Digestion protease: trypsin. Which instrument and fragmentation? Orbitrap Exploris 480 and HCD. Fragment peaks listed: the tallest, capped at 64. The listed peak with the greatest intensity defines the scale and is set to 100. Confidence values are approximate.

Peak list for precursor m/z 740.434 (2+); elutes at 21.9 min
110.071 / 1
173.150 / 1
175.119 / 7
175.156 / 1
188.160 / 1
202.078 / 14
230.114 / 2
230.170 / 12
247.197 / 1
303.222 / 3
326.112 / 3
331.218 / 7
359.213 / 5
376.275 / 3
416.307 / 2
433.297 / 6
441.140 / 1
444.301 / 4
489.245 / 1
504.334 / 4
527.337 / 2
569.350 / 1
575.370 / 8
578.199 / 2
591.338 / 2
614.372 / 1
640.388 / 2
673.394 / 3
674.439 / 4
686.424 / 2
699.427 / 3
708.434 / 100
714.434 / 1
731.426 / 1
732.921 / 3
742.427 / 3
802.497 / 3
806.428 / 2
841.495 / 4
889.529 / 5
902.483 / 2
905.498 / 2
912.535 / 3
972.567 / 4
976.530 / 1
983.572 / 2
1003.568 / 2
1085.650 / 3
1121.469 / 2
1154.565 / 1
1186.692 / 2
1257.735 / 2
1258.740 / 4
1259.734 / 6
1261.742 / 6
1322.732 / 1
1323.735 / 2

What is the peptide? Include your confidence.
  [TMT6plex]-TLM[Oxidation]SQVAAGK[TMT6plex] | 99%

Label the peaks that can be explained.
708.434 [prec-CH4SO++], 230.170 [intact tag], 575.370 [y(4)], 331.218 [b(1)], 433.297 [y(2)], 889.529 [y(7)], 444.301 [b(2)], 504.334 [y(3)], 972.567 [y(8)-CH4SO], 841.495 [b(6)-CH4SO], 674.439 [y(5)], 376.275 [y(1)], 742.427 [b(5)-CH4SO], 303.222 [a(1)], 912.535 [b(7)-CH4SO], 1085.650 [y(9)-CH4SO], 802.497 [y(6)], 416.307 [a(2)], 983.572 [b(8)-CH4SO], 527.337 [b(3)-CH4SO], 806.428 [b(5)], 905.498 [b(6)], 591.338 [b(3)], 731.426 [prec-H2O++], 614.372 [b(4)-CH4SO], 976.530 [b(7)]

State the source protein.
Type VI secretion system contractile sheath protein TssC (AOB46_20800, A0A0N0IU16, Chryseobacterium indologenes), residues 282 to 291 (other genes whose proteins hold it: 5).